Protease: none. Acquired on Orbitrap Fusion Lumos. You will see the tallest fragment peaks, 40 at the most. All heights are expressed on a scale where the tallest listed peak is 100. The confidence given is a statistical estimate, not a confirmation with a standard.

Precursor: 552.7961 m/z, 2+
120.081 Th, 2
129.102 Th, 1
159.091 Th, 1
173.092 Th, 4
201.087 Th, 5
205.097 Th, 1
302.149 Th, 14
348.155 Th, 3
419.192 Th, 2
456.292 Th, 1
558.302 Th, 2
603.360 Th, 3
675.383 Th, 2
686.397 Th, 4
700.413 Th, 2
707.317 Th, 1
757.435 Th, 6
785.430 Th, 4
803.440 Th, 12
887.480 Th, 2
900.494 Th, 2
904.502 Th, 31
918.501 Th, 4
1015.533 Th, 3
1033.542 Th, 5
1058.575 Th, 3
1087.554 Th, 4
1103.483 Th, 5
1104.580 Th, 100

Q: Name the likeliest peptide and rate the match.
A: AEFAKKQPW - 99%

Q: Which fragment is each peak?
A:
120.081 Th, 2 [Imm-F]
129.102 Th, 1 [unassigned]
159.091 Th, 1 [Imm-W]
173.092 Th, 4 [a2]
201.087 Th, 5 [b2]
205.097 Th, 1 [y1]
302.149 Th, 14 [y2]
348.155 Th, 3 [b3]
419.192 Th, 2 [b4]
456.292 Th, 1 [internal-AKKQ]
558.302 Th, 2 [y4]
603.360 Th, 3 [unassigned]
675.383 Th, 2 [b6]
686.397 Th, 4 [y5]
700.413 Th, 2 [unassigned]
707.317 Th, 1 [unassigned]
757.435 Th, 6 [y6]
785.430 Th, 4 [b7-H2O]
803.440 Th, 12 [b7]
887.480 Th, 2 [y7-NH3]
900.494 Th, 2 [b8]
904.502 Th, 31 [y7]
918.501 Th, 4 [unassigned]
1015.533 Th, 3 [y8-H2O]
1033.542 Th, 5 [y8]
1058.575 Th, 3 [unassigned]
1087.554 Th, 4 [unassigned]
1103.483 Th, 5 [unassigned]
1104.580 Th, 100 [parent]

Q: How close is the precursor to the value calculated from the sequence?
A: Expected m/z 552.7955; deviation +1.1 ppm.

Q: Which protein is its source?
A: FUN14 domain-containing protein 2 (FUNDC2, Q9BWH2), residues 57 to 65.

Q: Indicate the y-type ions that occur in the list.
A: y1, y2, y4, y5, y6, y7 and y8.

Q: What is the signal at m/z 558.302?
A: The ion y4 gives the peak at m/z 558.302; it corresponds to the last 4 residues (KQPW), charge 1+.